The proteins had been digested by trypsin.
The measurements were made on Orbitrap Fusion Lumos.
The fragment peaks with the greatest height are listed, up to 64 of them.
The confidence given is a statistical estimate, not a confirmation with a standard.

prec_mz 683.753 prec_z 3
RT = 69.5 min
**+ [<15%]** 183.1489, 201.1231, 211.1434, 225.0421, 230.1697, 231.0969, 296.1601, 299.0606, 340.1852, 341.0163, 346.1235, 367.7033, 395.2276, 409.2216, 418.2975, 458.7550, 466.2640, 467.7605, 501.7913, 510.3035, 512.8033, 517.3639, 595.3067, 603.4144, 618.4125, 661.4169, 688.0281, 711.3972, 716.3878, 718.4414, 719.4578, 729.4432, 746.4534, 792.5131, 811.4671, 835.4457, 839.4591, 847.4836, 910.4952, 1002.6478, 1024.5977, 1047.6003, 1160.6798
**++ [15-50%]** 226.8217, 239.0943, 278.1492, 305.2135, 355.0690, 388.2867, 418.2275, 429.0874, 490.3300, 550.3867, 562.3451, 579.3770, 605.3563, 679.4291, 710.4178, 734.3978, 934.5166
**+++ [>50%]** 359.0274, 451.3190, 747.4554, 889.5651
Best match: VTEDGK[TMTpro]ILPLEVK[TMTpro]
Reliability: confident, 99%
Mods: a TMTpro tag on K6 and a TMTpro tag on K13 | Theoretical neutral mass: 2048.2378 Da | Source protein: Co-chaperonin GroES (groES, Q6MRI2) | Position in protein: 53-65 | Precursor neutral mass: 2048.237 Da
Labelled peaks:
mz,ion
889.5651,y(5)
451.3190,y(1)
550.3867,y(2)
679.4291,y(3)
605.3563,internal DGK[TMTpro]
305.2135,tag ion
734.3978,internal EDGK[TMTpro]
934.5166,b(6)
718.4414,internal DGK[TMTpro]I
340.1852,internal PLE
792.5131,y(4)
1047.6003,b(7)
603.4144,internal GK[TMTpro]I
1002.6478,y(6)
467.7605,b(6)^2
458.7550,b(6)-18^2
201.1231,b(2)
1160.6798,b(8)
661.4169,y(3)-18
346.1235,internal TED